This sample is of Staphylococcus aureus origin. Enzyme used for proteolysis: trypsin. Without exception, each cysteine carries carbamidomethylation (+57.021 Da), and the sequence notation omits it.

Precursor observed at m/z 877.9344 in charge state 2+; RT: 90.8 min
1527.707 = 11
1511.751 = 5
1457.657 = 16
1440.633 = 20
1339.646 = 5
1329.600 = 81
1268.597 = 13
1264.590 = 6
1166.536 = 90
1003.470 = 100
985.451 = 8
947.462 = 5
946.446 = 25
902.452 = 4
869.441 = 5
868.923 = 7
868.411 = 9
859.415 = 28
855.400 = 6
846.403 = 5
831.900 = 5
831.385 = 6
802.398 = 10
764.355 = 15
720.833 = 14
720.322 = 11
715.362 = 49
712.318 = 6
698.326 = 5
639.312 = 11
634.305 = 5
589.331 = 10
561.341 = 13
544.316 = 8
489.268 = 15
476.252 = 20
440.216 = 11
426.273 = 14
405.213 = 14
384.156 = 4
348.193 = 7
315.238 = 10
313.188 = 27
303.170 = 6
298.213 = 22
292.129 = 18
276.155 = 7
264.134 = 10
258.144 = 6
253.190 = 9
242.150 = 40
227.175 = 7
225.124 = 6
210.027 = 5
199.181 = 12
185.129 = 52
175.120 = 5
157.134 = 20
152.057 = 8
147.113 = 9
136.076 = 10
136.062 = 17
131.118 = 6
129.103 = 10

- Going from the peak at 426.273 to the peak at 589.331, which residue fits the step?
  Gap: 163.058 | Match: tyrosine (Y) | Residue mass: 163.063

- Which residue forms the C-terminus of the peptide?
  Lysine (K).

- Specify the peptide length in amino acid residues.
  Length: 16 residues.

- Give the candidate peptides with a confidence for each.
  IAIQYYGSGSPENVEK (99%)

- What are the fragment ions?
  y1-H2O at 129.103, imm. Y at 136.076, y1 at 147.113, a2 at 157.134, b2 at 185.129, internal IQ at 242.150, y2-H2O at 258.144, internal QY-CO at 264.134, y2 at 276.155, internal QY at 292.129, b3 at 298.213, internal AIQ at 313.188, internal YYG at 384.156, internal IQY at 405.213, b4 at 426.273, internal PENV at 440.216, internal AIQY at 476.252, y4 at 489.268, a5 at 561.341, b5 at 589.331, y6 at 715.362, y13-H2O(2+) at 720.322, y7 at 802.398, y8 at 859.415, p-H2O(2+) at 868.923, y9 at 946.446, y10-H2O at 985.451, y10 at 1003.470, y11 at 1166.536, y12 at 1329.600, y13-NH3 at 1440.633, y13 at 1457.657